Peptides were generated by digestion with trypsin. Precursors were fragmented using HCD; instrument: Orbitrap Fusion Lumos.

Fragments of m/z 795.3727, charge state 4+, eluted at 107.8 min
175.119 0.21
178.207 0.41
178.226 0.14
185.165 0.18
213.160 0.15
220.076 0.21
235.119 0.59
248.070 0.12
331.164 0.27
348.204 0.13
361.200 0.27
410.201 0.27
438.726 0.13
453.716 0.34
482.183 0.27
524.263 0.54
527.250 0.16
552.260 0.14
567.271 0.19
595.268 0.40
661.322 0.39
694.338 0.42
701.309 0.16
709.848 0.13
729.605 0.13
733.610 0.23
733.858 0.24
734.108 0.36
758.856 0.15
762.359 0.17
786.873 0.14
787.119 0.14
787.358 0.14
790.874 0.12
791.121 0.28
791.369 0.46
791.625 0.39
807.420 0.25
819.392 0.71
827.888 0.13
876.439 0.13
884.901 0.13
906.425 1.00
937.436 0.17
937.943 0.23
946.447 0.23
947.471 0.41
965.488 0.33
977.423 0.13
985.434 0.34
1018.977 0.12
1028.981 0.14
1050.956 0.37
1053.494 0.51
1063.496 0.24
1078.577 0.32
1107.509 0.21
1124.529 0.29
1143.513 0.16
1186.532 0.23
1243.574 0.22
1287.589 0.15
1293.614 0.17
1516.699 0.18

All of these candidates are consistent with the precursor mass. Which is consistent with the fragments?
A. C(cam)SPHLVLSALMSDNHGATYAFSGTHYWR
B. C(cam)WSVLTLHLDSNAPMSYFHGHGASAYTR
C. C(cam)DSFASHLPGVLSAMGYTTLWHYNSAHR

Result: A, C(cam)SPHLVLSALMSDNHGATYAFSGTHYWR. Per candidate, the matched b and y ions number 27 for A, 2 for B and 2 for C.

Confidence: 99%
Fragment ions: [(175.119, "y1"), (185.165, "int. LV-CO"), (213.160, "int. LV"), (220.076, "a2"), (235.119, "int. PH"), (248.070, "b2"), (331.164, "y4++"), (348.204, "int. PHL"), (361.200, "y2"), (410.201, "y6++"), (438.726, "b8-H2O++"), (453.716, "y7++"), (482.183, "b4"), (524.263, "y3"), (527.250, "y8++"), (567.271, "a5"), (595.268, "b5"), (661.322, "y4"), (694.338, "b6"), (733.610, "y26++++"), (733.858, "y26++++ 13C"), (734.108, "y26++++ 13C2"), (758.856, "y13++"), (790.874, "prec-H2O++++"), (791.121, "prec-NH3++++"), (791.369, "prec-NH3++++ 13C"), (791.625, "prec-NH3++++ 13C2"), (807.420, "b7"), (819.392, "y6"), (876.439, "b8-H2O"), (906.425, "y7"), (937.436, "b18-H2O++"), (937.943, "b18-H2O++ 13C"), (946.447, "b18++"), (947.471, "b9-H2O"), (965.488, "b9"), (985.434, "y17++"), (1018.977, "b19-H2O++"), (1050.956, "y18++"), (1053.494, "y8"), (1063.496, "b20++"), (1078.577, "b10"), (1124.529, "y9"), (1186.532, "y21++"), (1287.589, "y10"), (1516.699, "y13")]